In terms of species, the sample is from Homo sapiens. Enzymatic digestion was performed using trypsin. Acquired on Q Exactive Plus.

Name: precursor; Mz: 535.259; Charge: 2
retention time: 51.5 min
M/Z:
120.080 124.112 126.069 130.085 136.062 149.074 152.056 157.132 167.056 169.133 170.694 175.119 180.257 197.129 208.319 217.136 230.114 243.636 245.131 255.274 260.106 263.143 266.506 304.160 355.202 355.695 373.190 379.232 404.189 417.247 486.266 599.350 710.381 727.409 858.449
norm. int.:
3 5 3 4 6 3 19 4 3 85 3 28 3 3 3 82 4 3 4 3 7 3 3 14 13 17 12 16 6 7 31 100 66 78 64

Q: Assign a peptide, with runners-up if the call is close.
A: IMQLS[Phospho]LER
Confidence: 99%
Lower-ranked matches: -

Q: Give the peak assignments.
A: {"175.119": "y1", "217.136": "a2", "243.636": "y4-H3PO4 2+", "245.131": "b2", "260.106": "int(MQ)", "304.160": "y2", "373.190": "b3", "404.189": "y6-H2O 2+", "417.247": "y3", "599.350": "y5-H3PO4", "727.409": "y6-H3PO4", "858.449": "y7-H3PO4"}